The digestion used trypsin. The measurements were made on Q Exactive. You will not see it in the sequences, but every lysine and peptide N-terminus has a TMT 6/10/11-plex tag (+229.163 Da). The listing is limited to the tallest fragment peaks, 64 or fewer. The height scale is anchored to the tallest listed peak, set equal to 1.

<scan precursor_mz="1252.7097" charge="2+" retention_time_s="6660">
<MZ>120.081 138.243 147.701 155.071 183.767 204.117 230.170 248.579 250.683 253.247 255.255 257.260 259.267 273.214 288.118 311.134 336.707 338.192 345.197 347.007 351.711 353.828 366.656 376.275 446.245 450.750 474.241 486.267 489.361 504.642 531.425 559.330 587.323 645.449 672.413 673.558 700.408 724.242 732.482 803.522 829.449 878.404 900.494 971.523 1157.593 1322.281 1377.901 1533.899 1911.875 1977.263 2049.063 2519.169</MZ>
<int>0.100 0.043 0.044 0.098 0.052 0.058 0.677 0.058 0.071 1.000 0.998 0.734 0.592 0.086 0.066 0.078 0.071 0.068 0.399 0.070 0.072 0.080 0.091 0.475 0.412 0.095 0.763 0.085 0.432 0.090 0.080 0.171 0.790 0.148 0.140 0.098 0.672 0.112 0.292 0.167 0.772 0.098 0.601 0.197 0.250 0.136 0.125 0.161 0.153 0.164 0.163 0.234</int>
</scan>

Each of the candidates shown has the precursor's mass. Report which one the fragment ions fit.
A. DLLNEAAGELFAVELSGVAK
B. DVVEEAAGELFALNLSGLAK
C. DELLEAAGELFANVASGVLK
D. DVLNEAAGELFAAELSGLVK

C

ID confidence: confident, 99%
Peak assignments: 120.081 -> imm. F, 230.170 -> cleaved tag, 345.197 -> b1, 376.275 -> y1, 446.245 -> a2, 474.241 -> b2, 489.361 -> y2, 559.330 -> a3, 587.323 -> b3, 645.449 -> y4, 672.413 -> a4, 700.408 -> b4, 732.482 -> y5, 803.522 -> y6, 829.449 -> b5, 900.494 -> b6, 971.523 -> b7, 1157.593 -> b9, 1533.899 -> y13